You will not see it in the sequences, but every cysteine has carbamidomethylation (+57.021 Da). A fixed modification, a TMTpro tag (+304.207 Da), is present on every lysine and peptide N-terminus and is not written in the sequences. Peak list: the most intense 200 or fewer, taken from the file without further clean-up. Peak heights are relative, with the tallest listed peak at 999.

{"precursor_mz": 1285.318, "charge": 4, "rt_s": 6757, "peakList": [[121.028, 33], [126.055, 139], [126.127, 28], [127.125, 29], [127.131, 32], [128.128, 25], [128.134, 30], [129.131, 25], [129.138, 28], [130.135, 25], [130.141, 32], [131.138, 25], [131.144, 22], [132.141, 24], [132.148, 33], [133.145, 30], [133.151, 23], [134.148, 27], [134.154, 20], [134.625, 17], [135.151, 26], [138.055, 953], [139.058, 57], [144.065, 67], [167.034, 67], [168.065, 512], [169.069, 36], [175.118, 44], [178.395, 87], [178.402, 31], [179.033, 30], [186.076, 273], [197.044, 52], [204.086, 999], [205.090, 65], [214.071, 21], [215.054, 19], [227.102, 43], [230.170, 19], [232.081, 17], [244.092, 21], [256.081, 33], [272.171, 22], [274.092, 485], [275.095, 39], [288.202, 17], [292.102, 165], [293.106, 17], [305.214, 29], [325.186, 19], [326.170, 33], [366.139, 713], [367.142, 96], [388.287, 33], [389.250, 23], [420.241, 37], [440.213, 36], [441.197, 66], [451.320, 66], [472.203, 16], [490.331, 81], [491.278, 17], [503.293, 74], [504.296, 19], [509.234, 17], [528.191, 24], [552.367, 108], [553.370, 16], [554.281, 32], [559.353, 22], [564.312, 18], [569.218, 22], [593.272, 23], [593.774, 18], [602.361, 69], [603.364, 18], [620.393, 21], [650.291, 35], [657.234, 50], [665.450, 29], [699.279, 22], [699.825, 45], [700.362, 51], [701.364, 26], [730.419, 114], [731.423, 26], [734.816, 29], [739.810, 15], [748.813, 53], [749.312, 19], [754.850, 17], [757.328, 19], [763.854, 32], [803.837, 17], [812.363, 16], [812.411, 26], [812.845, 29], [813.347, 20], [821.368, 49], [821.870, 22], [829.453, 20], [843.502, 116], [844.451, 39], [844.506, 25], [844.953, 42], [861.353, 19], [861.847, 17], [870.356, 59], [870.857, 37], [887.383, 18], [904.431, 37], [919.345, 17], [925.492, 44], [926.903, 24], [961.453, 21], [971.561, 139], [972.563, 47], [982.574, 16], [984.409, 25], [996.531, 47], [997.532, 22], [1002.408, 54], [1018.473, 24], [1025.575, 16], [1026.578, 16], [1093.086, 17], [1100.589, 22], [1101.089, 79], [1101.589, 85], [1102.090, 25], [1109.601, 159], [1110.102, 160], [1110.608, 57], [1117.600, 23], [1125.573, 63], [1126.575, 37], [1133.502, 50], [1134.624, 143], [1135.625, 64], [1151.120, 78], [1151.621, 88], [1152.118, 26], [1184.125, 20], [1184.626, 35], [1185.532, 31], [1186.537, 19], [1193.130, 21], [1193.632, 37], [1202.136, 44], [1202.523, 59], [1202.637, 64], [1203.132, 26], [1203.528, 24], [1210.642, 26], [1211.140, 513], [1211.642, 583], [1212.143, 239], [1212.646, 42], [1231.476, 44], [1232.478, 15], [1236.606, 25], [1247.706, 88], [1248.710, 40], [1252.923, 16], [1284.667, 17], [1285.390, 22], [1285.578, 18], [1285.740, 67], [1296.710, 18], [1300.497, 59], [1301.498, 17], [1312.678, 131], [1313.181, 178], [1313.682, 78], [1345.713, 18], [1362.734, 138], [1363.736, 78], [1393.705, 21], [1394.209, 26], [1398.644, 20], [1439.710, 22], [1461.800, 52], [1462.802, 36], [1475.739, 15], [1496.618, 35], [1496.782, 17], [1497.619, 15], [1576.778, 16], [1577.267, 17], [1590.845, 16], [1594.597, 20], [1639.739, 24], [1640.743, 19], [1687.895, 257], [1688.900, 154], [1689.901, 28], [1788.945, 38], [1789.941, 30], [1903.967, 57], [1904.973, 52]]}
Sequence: DASSFLAEWQNITK plus an N-glycan near 2920 Da; its composition is open
How sure: good, 90%
Other contenders: none in contention
Precursor neutral mass: 5137.243 Da
Annotation:
126.127 reporter ion
127.125 reporter ion
127.131 reporter ion
128.128 reporter ion
128.134 reporter ion
129.131 reporter ion
129.138 reporter ion
130.135 reporter ion
130.141 reporter ion
131.138 reporter ion
131.144 reporter ion
132.141 reporter ion
132.148 reporter ion
133.145 reporter ion
133.151 reporter ion
134.148 reporter ion
134.154 reporter ion
135.151 reporter ion
138.055 oxonium HexNAc fragment
139.058 oxonium HexNAc fragment iso1
144.065 oxonium HexNAc fragment
168.065 oxonium HexNAc-2H2O
169.069 oxonium HexNAc-2H2O iso1
186.076 oxonium HexNAc-H2O
204.086 oxonium HexNAc
205.090 oxonium HexNAc iso1
274.092 oxonium NeuAc-H2O
275.095 oxonium NeuAc-H2O iso1
292.102 oxonium NeuAc
293.106 oxonium NeuAc iso1
305.214 tag ion
366.139 oxonium HexHexNAc
367.142 oxonium HexHexNAc iso1
420.241 b1
451.320 y1
528.191 oxonium Hex2HexNAc
552.367 y2
553.370 y2 iso1
657.234 oxonium HexHexNAcNeuAc
665.450 y3
812.411 b5
925.492 b6
996.531 b7
997.532 b7 iso1
1109.601 Y0++
1110.102 Y0++ iso1
1110.608 Y0++ iso2
1125.573 b8
1126.575 b8 iso1
1211.140 Y1++
1211.642 Y1++ iso1
1212.143 Y1++ iso2
1212.646 Y1++ iso3
1312.678 Y2++
1313.181 Y2++ iso1
1313.682 Y2++ iso2
1393.705 Y3++
1394.209 Y3++ iso1
1439.710 b10

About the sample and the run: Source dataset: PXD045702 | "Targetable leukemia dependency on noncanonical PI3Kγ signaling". The sample material stems from Homo sapiens. Experimental condition: extract: phosphopeptide enrichment (Fe-NTA). Protein digestion was performed with trypsin. Precursors were fragmented using HCD; instrument: Orbitrap Fusion Lumos.